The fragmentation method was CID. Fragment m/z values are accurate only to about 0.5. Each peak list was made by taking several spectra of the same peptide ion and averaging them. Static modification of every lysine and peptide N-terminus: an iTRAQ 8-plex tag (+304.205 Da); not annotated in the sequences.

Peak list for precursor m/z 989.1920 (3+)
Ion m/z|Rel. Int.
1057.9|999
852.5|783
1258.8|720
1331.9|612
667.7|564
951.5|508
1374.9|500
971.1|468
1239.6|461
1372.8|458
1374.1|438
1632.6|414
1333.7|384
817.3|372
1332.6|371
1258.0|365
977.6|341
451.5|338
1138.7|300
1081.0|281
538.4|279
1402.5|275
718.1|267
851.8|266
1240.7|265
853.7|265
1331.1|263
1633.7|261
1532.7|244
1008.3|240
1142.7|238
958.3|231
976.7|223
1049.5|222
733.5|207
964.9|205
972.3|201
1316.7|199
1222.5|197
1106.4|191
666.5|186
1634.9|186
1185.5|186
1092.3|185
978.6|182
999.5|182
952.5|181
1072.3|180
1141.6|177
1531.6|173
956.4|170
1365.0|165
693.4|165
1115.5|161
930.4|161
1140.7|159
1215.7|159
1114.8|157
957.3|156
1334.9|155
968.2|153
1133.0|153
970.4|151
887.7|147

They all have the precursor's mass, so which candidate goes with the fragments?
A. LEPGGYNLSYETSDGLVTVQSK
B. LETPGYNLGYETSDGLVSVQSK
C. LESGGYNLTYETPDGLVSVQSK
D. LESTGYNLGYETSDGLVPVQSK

It's C: LESGGYNLTYETPDGLVSVQSK.

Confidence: 99%
Fragment annotation:
- 451.5: y1
- 538.4: y2
- 666.5: y3
- 852.5: y5
- 1333.7: y10
- 667.7: y10 2+
- 718.1: y11 2+
- 971.1: y15 2+
- 1239.6: b9
- 1402.5: b10
- 1531.6: b11
- 1632.6: b12
- 817.3: b12 2+
- 1057.9: b17 2+
- 1258.0: b21 2+
- 1316.7: y10-NH3
- 1222.5: b9-NH3
- 1141.6: b19-H2O 2+
- 951.5: y6 or b15 2+
- 853.7: y5 isotope
- 1240.7: b9 isotope
- 1334.9: y10 isotope
- 1633.7: b12 isotope